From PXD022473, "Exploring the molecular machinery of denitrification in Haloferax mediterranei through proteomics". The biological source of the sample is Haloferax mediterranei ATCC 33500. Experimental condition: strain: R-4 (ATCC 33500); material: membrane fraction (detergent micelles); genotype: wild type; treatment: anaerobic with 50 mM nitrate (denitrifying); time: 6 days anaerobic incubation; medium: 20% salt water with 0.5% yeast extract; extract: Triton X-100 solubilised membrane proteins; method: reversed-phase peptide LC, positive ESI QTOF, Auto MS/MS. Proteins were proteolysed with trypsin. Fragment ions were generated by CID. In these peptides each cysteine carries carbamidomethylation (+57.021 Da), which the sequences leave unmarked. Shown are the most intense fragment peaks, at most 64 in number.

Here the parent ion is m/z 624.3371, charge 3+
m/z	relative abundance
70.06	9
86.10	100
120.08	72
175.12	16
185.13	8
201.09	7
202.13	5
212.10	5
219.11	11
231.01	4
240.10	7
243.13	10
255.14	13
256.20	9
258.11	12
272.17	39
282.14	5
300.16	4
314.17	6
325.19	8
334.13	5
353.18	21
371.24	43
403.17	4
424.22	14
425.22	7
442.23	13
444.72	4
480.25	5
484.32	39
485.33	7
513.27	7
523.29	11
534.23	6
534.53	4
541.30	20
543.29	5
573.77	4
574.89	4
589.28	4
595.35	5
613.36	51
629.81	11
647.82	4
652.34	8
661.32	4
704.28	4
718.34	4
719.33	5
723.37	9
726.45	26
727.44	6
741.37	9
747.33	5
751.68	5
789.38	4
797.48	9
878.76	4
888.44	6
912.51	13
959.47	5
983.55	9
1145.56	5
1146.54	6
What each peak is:
ion	m/z
Imm-P	70.06
Imm-L/I	86.10
Imm-F	120.08
y1	175.12
LA internal	185.13
EA internal	201.09
b2-H2O	240.10
LE internal	243.13
y2-NH3	255.14
b2	258.11
y2	272.17
b3-H2O	353.18
y3	371.24
b4	442.23
y4	484.32
b5-H2O	523.29
b5	541.30
y5-H2O	595.35
y5	613.36
b7-H2O	723.37
y6	726.45
b7	741.37
y7	797.48
b8	888.44
y8	912.51
b9	959.47
y9	983.55
Rank 1: EQLAVEAFADALELVPR
Reliability: near certain
Mods: none
Molecular formula: C84H135N21O27
Error: +3.1 ppm
Matched intensity: 73%
Cleavages seen: 13 of 16
Residues whose order the peaks leave open: E1-Q2, L3-A4, E6-A7